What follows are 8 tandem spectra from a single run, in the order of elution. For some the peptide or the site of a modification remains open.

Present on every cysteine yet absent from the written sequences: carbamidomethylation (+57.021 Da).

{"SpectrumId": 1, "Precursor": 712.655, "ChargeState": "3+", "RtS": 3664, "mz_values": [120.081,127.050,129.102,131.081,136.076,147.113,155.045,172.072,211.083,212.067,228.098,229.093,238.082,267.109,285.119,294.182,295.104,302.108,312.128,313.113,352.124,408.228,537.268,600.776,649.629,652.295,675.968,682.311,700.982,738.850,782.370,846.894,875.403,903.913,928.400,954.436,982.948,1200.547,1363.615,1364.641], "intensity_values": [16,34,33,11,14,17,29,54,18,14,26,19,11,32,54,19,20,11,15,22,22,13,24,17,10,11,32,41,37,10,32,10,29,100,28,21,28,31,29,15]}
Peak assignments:
y1 +K	147.113
y2 +F	294.182
y3 +N	408.228
y4 +E	537.268
y5 +D	652.295
y7 +FE	928.400
y10 +GSK	1200.547
y10 2+	600.776
y11 +Y	1363.615
y11 2+	682.311
y12 2+ +I	738.850
y13 2+ +S	782.370
y14 2+ +E	846.894
y15 2+ +G	875.403
y16 2+ +G	903.913
y17 2+ +T	954.436
y18 2+ +G	982.948
b2 +GN	172.072
b3 +G	229.093
y1-H2O	129.102
b2-NH3	155.045
b3-H2O	211.083
b3-NH3	212.067
b4-H2O	312.128
b4-NH3	313.113
immonium F	120.081
immonium Y	136.076
Peptide: GNGTGGESIYGSKFEDENFK (prob. 0.99)
Formula: C92H134N24O35
Calculated monoisotopic mass: 2134.9443 Da
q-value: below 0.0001

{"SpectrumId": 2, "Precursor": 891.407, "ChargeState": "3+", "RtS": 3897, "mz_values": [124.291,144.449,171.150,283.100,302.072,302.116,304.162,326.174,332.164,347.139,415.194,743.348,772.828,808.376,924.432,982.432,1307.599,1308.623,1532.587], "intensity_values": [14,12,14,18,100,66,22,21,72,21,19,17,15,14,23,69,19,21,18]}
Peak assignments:
y2 +ER	304.162
y8	982.432
y11 +PEV	1307.599
y16 2+	924.432
b3 +AIM[Oxidation]	332.164
int PLD	326.174
int M[Oxidation]AQ	347.139
Peptide: AIM[Oxidation]AQYMPLDSQPEVPNHTNDER (prob. 0.55)

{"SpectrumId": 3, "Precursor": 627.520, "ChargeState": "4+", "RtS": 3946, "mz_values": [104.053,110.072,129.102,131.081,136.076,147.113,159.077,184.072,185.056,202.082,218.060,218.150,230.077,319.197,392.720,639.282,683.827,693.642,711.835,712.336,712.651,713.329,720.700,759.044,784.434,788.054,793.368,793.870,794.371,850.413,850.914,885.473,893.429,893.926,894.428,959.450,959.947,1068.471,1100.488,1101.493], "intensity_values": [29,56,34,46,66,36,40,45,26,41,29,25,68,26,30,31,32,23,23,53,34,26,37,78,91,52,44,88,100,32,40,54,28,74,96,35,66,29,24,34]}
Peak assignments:
y1 +K	147.113
y2 +A	218.150
y3 +T	319.197
y9	1100.488
y12 2+ +GHK	711.835
y13 2+ +Y	793.368
y15 2+ +SI	893.429
b2 +ND	230.077
y1-H2O	129.102
a2	202.082
immonium M	104.053
immonium H	110.072
immonium Y	136.076
Peptide: NDGSGCMSIYGHKFEDENFTAK (prob. 0.90)
Formula: C106H155N29O38S2
Calculated monoisotopic mass: 2506.0529 Da
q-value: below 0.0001

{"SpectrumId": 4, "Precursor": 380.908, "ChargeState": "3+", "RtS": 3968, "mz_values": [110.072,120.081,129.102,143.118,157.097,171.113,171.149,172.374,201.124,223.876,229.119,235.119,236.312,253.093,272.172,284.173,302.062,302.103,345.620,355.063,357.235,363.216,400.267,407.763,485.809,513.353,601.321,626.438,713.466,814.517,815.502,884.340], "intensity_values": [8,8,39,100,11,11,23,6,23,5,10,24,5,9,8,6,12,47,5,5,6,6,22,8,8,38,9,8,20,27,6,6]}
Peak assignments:
y2 +PR	272.172
y3 +K	400.267
y4 +L	513.353
y5 +I	626.438
y6 +S	713.466
y6 2+	357.235
y7 +T	814.517
y7 2+	407.763
y9 2+ +GV	485.809
b2 +GI	171.113
a2	143.118
int GV-CO	129.102
int GV	157.097
int VT	201.124
Peptide: GIGVTSILKPR (prob. 0.99)
Formula: C51H93N15O14
Calculated monoisotopic mass: 1139.7026 Da
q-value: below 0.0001

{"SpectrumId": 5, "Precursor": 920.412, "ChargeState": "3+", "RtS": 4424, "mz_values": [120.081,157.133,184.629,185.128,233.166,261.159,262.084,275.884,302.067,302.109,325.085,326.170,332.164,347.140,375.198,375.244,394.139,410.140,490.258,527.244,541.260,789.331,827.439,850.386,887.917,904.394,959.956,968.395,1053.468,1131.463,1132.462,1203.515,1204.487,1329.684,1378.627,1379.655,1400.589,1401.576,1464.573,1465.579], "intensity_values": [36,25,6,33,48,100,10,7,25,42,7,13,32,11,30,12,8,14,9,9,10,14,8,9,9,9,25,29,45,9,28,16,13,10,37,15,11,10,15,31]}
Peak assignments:
y3 +ERA	375.198
y9	1053.468
y9 2+	527.244
y12 +PEV	1378.627
y17 2+	959.956
b2 +AI	185.128
b3 +M[Oxidation]	332.164
a2	157.133
int PLD	326.170
int M[Oxidation]AQ	347.140
int PLDSQ	541.260
Peptide: AIM[Oxidation]AQYM[Oxidation]PLDSQPEVPNHTNDERA (prob. 0.90)
Formula: C115H179N33O42S2
Calculated monoisotopic mass: 2758.2327 Da
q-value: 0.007

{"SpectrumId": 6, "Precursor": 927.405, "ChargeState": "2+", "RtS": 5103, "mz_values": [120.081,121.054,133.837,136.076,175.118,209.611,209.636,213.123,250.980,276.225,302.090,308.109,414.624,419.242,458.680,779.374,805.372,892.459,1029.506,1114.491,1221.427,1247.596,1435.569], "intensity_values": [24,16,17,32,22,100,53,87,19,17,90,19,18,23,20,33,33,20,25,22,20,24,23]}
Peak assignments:
y1 +R	175.118
y3 +ML	419.242
y7	779.374
y8 +L	892.459
y9 +H	1029.506
y13 2+	805.372
b12	1435.569
immonium F	120.081
Peptide: DEFCLCHLSTGDMLR (prob. 0.90)
Formula: C76H120N22O26S3
Calculated monoisotopic mass: 1852.7906 Da
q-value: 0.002

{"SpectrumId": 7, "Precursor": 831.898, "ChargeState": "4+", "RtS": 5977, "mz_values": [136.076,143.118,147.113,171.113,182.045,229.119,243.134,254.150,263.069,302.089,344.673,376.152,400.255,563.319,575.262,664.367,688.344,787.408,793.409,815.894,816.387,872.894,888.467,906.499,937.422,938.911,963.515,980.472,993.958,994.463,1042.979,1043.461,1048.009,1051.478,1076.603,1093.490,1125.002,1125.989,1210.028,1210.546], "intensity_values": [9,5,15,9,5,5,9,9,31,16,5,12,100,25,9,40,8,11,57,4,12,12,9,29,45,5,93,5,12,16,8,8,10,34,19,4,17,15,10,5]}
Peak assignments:
y1 +K	147.113
y4 +PGV	400.255
y5 +Y	563.319
y6 +T	664.367
y7 +E	793.409
y8 +L	906.499
y9 +G	963.515
y10 +L	1076.603
b5	575.262
b6 +I	688.344
b6 2+	344.673
b7 +V	787.408
b15 2+	872.894
b16 2+ +E	937.422
b17 2+ +I	993.958
b18 2+ +D	1051.478
b19 2+ +M[Oxidation]	1125.002
b21 2+ +LG	1210.028
y8-H2O	888.467
b9-H2O	1043.461
b18-NH3 2+	1042.979
precursor-CH4SO 4+	815.894
int IG-CO	143.118
int IG	171.113
int ID	229.119
int EI	243.134
int PGV	254.150
int DM[Oxidation]	263.069
int IDM[Oxidation]	376.152
immonium Y	136.076
b17 2+ M+1	994.463
Peptide: M[Oxidation]KNNAIVCNIGHFDNEIDM[Oxidation]LGLETYPGVK (prob. 0.99)
Formula: C143H226N38O47S3
Calculated monoisotopic mass: 3323.5625 Da
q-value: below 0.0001

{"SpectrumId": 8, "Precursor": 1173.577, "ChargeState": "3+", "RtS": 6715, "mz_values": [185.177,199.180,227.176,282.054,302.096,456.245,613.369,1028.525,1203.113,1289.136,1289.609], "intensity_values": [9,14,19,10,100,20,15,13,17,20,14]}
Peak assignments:
y6	613.369
y19 2+	1028.525
y22 2+ +FSD	1203.113
y24 2+ +TA	1289.136
b2 +IL	227.176
b4 +ND	456.245
a2	199.180
Peptide: ILNDPELM[Oxidation]TAFSDPEVMAALQDVM[Oxidation]KNPANLAK (prob. 0.30); alternatively ILNDPELM[Oxidation]TAFSDPEVM[Oxidation]AALQDVMKNPANLAK (prob. 0.30)
These differ only in where the modification sits.

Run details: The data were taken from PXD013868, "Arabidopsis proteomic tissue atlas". Sample origin: Arabidopsis thaliana. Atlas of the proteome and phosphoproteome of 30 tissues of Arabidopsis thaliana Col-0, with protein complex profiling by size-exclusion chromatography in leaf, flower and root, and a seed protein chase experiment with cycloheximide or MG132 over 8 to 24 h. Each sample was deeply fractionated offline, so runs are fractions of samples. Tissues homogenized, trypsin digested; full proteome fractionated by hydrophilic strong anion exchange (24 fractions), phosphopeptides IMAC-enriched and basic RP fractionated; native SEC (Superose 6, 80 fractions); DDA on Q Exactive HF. Conditions of this sample: strain: Columbia-0; genotype: wild type. enzyme=trypsin. The mass spectrometer used was Q Exactive HF, with HCD as the fragmentation method.